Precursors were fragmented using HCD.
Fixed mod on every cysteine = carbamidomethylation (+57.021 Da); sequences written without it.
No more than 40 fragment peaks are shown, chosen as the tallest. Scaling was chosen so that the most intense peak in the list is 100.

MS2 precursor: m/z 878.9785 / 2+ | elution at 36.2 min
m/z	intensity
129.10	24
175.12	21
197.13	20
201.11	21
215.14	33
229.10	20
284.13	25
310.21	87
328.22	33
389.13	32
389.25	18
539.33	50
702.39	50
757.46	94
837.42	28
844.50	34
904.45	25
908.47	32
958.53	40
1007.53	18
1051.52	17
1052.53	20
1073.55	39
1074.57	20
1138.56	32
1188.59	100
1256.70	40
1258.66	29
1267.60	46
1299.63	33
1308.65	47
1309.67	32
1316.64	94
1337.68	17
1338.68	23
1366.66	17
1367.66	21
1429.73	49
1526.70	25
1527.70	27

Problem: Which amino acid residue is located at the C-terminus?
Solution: R, arginine.

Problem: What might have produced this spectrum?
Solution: LTILQDDNSPGTLTLR
How sure: near certain, 99%

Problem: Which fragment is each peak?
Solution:
mz,ion
175.12,y1+
197.13,b2-H2O+
215.14,b2+
310.21,b3-H2O+
328.22,b3+
389.25,y3+
757.46,y7+
844.50,y8+
958.53,y9+
1073.55,y10+
1188.59,y11+
1316.64,y12+
1429.73,y13+

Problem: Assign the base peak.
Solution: Peak at m/z 1188.59, assigned y11+: the last 11 residues (DDNSPGTLTLR), charge 1+.

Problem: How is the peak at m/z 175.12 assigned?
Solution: The peak at m/z 175.12 is y1+: the last residue (R), charge 1+.